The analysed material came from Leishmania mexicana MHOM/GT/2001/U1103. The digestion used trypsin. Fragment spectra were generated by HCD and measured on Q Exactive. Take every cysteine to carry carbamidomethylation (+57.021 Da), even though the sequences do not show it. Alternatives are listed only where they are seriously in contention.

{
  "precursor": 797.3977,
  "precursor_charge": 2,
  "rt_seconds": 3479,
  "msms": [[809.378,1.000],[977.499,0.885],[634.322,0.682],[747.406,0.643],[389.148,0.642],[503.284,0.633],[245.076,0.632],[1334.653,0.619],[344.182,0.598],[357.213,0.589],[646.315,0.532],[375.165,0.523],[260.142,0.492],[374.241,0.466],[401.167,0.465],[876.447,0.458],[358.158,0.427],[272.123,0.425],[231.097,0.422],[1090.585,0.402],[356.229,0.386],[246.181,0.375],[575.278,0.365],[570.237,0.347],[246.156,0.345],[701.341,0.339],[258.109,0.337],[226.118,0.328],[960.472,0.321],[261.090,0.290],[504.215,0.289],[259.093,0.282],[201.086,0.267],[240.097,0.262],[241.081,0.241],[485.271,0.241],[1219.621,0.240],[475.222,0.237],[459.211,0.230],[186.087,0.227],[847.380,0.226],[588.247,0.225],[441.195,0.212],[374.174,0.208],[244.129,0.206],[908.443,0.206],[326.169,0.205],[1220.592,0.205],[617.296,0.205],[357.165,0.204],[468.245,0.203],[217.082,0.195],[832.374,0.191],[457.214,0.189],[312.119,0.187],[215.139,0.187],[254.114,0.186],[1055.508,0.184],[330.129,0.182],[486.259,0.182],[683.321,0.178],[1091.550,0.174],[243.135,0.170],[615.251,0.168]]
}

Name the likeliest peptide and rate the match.
MKDELTELMEQVK
Certainty: 99%
Other candidates: none

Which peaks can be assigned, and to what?
| m/z | ion |
|---|---|
| 246.18 | y2+ |
| 374.24 | y3+ |
| 503.28 | y4+ |
| 634.32 | y5+ |
| 747.41 | y6+ |
| 876.45 | y7+ |
| 977.50 | y8+ |
| 1090.59 | y9+ |
| 1219.62 | y10+ |
| 1334.65 | y11+ |
| 260.14 | b2+ |
| 375.17 | b3+ |
| 504.22 | b4+ |
| 617.30 | b5+ |
| 847.38 | b7+ |
| 960.47 | b8+ |
| 356.23 | y3-H2O+ |
| 357.21 | y3-NH3+ |
| 485.27 | y4-H2O+ |
| 486.26 | y4-NH3+ |
| 326.17 | ELT-H2O internal |
| 344.18 | ELT internal |
| 374.17 | ELM internal |
| 389.15 | MEQ internal |
| 459.21 | DELT internal |
| 475.22 | TELM internal |

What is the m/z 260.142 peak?
m/z 260.142 corresponds to b2+, i.e. the first 2 residues (MK), charge 1+.

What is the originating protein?
Uncharacterized protein (LMXM_22_0730, E9AVQ7), residues 333 to 345.

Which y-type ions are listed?
y2, y3, y4, y5, y6, y7, y8, y9, y10 and y11.

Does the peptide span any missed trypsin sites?
1 left uncut: after K2.